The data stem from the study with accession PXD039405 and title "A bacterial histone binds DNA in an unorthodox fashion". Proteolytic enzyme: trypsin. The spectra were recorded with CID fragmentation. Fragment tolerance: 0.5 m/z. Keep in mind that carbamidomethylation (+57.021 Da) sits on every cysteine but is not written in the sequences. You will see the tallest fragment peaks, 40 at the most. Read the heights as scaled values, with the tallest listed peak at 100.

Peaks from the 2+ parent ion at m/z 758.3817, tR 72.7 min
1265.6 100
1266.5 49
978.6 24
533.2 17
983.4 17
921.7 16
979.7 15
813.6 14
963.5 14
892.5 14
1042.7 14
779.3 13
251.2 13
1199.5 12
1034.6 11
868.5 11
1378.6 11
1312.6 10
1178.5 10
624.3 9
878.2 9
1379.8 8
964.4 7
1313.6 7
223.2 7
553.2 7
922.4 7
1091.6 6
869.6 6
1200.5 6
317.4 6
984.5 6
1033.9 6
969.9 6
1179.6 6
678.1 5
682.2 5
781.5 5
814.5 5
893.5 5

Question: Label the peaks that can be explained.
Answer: y3 +IGK 317.4, y5 +SE 533.2, y7 +MD 779.3, y8 +L 892.5, y9 +A 963.5, y10 +Q 1091.6, y11 +S 1178.5, y12 +S 1265.6, y13 +I 1378.6, b2 +HI 251.2, b5 +SSQ 553.2, b6 +A 624.3, b8 +LM 868.5, b9 +D 983.4, b11 +SE 1199.5, b12 +I 1312.6, a2 223.2, b8 M+1 869.6, y8 M+1 893.5, y9 M+1 964.4, b9 M+1 984.5, y11 M+1 1179.6, b11 M+1 1200.5, y12 M+1 1266.5, b12 M+1 1313.6, y13 M+1 1379.8

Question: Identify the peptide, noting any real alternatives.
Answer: HISSQALMDSEIGK
Reliability: fairly high, 90%

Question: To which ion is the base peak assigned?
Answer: Peak at m/z 1265.6, assigned y12: the last 12 residues (SSQALMDSEIGK), charge 1+.

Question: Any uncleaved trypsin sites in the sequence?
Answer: Missed cleavages: none.

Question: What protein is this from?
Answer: Uncharacterized protein (B9G79_07285, A0A1Z3ND90, Bdellovibrio bacteriovorus), residues 182 to 195.

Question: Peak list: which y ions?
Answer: y3, y5, y7, y8, y9, y10, y11, y12 and y13.